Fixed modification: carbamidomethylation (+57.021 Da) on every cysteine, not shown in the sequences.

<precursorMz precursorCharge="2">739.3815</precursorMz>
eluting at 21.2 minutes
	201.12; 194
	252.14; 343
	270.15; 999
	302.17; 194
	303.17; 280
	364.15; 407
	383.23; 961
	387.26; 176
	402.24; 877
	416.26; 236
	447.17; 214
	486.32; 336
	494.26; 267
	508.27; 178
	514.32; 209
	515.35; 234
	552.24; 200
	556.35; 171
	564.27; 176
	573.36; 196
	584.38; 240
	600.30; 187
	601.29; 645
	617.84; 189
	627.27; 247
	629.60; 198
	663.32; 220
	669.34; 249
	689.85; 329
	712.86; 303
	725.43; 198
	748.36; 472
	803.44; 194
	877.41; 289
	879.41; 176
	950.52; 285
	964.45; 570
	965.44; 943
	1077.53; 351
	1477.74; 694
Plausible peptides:
1. VTSLISEFYQYK | very strong, 99%
Chemical formula: C70H104N14O21 | Calculated mass: 1476.7500 Da | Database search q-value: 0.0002 | Protein: Killer toxin-resistance protein 5 (KRE5, P22023) | Organism: Saccharomyces cerevisiae
Ions assigned: y4 (601.29); y5 (748.36); y6 (877.41); y7 (964.45); y8 (1077.53); y11 2+ (689.85); b5 (514.32); b3-H2O (270.15); b4-H2O (383.23); a5 (486.32); p (1477.74)

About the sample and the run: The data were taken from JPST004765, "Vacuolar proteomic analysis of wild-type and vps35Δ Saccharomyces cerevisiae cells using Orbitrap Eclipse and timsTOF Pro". The sample was taken from Saccharomyces cerevisiae. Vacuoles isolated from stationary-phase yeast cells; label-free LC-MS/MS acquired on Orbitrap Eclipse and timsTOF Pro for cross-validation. Sample conditions: strain: BY4741; material: isolated vacuoles; genotype: wild type; time: stationary phase. The protease used was trypsin.